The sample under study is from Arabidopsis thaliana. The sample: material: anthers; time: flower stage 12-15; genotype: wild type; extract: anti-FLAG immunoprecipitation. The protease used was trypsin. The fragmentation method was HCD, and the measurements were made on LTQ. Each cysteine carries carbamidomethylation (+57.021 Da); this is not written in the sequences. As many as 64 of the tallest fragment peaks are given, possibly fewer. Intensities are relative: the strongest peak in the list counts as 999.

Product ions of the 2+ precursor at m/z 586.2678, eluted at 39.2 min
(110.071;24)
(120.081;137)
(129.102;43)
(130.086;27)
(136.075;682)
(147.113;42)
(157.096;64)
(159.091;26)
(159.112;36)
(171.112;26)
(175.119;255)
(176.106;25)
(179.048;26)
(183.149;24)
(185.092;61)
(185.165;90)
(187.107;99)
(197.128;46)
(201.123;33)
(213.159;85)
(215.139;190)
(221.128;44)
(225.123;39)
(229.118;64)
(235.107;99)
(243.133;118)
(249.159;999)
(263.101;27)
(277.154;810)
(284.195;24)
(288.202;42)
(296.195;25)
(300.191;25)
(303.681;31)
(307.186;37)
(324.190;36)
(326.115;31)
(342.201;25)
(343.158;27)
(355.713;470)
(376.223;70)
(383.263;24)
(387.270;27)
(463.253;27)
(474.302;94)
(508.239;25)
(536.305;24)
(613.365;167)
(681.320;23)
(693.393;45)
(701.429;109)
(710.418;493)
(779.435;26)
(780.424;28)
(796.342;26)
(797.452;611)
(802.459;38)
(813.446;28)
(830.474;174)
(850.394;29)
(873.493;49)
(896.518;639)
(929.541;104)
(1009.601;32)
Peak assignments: 175.119 is y1 | 681.320 is y5 | 796.342 is y6 | 263.101 is b2 | 235.107 is a2 | 120.081 is F immonium | 136.075 is Y immonium
Top hit: DFLDDYVER - highly likely
PTMs: none; Formula: C52H74N12O19; Calculated mass: 1170.5193 Da; Mass error: +1.5 ppm; Explained intensity: 16%; Bonds covered: 4 of 8; Stretches of unproven order: D1-F2, D5-E8